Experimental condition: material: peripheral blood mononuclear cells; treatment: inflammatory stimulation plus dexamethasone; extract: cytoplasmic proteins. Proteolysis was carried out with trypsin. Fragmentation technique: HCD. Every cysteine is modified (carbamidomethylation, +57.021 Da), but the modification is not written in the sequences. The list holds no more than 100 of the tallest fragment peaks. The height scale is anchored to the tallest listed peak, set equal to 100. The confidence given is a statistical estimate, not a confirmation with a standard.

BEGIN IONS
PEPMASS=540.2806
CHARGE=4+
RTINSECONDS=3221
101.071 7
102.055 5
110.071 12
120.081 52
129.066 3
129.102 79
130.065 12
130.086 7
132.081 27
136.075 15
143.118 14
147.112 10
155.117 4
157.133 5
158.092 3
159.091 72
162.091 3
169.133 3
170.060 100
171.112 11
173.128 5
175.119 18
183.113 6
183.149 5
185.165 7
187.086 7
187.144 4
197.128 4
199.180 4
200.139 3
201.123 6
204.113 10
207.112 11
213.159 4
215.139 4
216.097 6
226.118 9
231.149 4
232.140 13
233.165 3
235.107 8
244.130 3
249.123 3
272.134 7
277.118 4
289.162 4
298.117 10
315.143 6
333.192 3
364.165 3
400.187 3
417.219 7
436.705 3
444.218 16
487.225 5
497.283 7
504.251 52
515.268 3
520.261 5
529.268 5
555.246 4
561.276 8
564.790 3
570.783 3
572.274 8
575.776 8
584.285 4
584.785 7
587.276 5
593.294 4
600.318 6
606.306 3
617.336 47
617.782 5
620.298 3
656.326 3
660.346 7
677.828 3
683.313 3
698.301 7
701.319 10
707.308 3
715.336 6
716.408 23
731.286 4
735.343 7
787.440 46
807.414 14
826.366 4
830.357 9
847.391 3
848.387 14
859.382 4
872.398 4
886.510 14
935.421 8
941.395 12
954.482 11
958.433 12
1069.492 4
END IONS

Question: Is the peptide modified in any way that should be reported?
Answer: None to report.

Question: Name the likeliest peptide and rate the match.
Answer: {"WQVSREDQDKVAVLSQNR": 0.99}

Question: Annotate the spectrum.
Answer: 101.07: imm. Q, 102.06: imm. E, 158.09: y1-NH3, 159.09: imm. W, 175.12: y1, 272.13: y2-NH3, 289.16: y2, 298.12: b2-NH3, 315.14: b2, 417.22: y3, 487.23: y4-NH3, 504.25: y4, 617.34: y5, 677.83: b11-NH3^2, 716.41: y6, 787.44: y7, 886.51: y8

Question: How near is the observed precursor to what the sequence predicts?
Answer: The calculated m/z equals 540.2804; accordingly, the error equals +0.3 ppm.

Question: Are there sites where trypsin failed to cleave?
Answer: It contains 2, located after R5 and K10.